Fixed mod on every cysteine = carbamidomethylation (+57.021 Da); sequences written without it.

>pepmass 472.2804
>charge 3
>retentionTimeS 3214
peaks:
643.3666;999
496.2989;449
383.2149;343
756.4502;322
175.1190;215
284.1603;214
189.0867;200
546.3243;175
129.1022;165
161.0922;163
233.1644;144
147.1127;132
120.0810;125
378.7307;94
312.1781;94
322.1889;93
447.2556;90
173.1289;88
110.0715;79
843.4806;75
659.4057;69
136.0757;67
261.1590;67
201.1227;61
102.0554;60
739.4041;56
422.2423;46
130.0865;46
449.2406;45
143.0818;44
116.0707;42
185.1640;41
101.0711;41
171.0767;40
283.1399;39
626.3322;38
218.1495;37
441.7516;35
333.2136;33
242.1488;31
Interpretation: KKLQEEIVNSVK
Posterior probability: 90%
Modified residues: none; Explained intensity: 17%; From protein: Iron-sulfur clusters transporter ABCB7, mitochondrial (Abcb7, Q61102)
Matched peaks: 101.0711 (imm Q), 102.0554 (imm E), 129.1022 (b2^2+), 130.0865 (y1-NH3), 147.1127 (y1), 333.2136 (y3), 447.2556 (y4), 546.3243 (y5), 659.4057 (y6), 739.4041 (b6-NH3)
Probable co-eluting peptide: TSIFIAHR/2 at m/z 472.77, with 175.1190 (y1), 189.0867 (b2), 312.1781 (y2), 383.2149 (y3), 449.2406 (b4), 496.2989 (y4), 643.3666 (y5), 756.4502 (y6), 843.4806 (y7)

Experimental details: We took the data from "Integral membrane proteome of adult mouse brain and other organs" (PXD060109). This one is from Mus musculus. Conditions of this sample: genotype: wild type; material: kidney; extract: integral membrane fraction (carbonate-extracted); time: adult. The proteins underwent trypsin digestion.